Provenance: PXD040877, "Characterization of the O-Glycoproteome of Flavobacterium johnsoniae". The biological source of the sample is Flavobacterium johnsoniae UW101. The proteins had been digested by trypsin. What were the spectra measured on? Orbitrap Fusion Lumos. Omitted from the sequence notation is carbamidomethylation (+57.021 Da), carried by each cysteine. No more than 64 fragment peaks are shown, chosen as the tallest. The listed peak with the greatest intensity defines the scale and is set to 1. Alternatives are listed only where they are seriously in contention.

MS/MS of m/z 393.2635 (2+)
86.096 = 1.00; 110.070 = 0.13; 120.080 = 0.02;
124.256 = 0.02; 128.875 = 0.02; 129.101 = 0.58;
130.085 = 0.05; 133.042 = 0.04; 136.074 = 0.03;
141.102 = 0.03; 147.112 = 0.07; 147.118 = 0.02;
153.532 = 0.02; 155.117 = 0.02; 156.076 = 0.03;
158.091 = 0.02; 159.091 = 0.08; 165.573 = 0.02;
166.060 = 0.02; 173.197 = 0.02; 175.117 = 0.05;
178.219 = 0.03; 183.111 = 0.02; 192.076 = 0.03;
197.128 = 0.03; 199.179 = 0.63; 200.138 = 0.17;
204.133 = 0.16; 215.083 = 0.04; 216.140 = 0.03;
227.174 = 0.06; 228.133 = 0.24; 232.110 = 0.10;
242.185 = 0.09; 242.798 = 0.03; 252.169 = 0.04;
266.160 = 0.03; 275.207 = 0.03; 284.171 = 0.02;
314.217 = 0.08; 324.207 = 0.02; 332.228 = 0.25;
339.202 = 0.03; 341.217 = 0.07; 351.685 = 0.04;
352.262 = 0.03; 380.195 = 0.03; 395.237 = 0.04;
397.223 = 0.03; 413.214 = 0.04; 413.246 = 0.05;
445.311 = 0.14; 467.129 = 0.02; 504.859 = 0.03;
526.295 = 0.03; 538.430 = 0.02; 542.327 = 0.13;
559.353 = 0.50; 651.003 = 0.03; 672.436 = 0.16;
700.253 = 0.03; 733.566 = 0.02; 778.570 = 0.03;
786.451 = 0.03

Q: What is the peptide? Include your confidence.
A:
  LINLKGK (near certain)

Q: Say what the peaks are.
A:
| m/z | ion |
|---|---|
| 147.11 | y1 |
| 204.13 | y2 |
| 332.23 | y3 |
| 445.31 | y4 |
| 559.35 | y5 |
| 672.44 | y6 |
| 227.17 | b2 |
| 341.22 | b3 |
| 129.10 | y1-H2O |
| 130.09 | y1-NH3 |
| 314.22 | y3-H2O |
| 542.33 | y5-NH3 |
| 199.18 | a2 |
| 200.14 | int(IN-CO) |
| 228.13 | int(IN) |
| 242.19 | int(LK) |
| 413.25 | int(NLKG) |
| 86.10 | L/I immonium |

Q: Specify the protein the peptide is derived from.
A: DNA gyrase subunit A (gyrA, A5FGR8), residues 803 to 809.

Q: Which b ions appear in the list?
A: b2 and b3.

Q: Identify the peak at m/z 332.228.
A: m/z 332.228 is y3: the last 3 residues (KGK), charge 1+.

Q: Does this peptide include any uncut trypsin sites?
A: Uncut after K5; total 1.